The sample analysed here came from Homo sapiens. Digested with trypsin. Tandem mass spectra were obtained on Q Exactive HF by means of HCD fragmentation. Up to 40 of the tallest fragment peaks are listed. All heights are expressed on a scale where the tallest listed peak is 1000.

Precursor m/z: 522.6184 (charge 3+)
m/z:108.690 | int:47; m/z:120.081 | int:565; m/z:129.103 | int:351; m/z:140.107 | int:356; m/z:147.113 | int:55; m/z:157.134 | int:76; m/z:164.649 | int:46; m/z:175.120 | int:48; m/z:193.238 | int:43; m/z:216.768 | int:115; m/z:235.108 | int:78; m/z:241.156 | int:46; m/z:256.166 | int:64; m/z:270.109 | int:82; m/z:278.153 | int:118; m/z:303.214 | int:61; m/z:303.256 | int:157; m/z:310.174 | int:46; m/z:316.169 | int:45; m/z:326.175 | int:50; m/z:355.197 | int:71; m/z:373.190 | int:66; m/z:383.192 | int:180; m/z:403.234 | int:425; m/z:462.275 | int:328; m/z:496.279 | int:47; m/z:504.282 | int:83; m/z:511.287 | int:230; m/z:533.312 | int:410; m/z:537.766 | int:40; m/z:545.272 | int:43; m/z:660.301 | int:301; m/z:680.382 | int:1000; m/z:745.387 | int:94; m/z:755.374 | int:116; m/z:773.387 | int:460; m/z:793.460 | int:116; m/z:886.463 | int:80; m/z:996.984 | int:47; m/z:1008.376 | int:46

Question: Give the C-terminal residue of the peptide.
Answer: That is lysine (K).

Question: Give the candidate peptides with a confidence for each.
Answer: DFKPGDLIFAK[Propionyl]MK (fairly high)

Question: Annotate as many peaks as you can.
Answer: 120.081 is imm. F | 129.103 is y_1-H2O | 147.113 is y_1 | 235.108 is a_2 | 256.166 is int(AK[Propionyl]) | 270.109 is int(PGD) | 278.153 is y_2 | 316.169 is int(K[Propionyl]M) | 373.190 is b_3-H2O | 383.192 is int(PGDL) | 403.234 is int(FAK[Propionyl]) | 462.275 is y_3 | 496.279 is int(PGDLI) | 511.287 is y_8++ | 533.312 is y_4 | 545.272 is b_5 | 660.301 is b_6 | 680.382 is y_5 | 745.387 is a_7 | 755.374 is b_7-H2O | 773.387 is b_7 | 793.460 is y_6 | 886.463 is b_8

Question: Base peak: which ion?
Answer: Ion y_5 is the peak at m/z 680.382: the last 5 residues (FAKMK), charge 1+.

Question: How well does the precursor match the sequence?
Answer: We calculate m/z 522.6181, so the error is +0.7 ppm.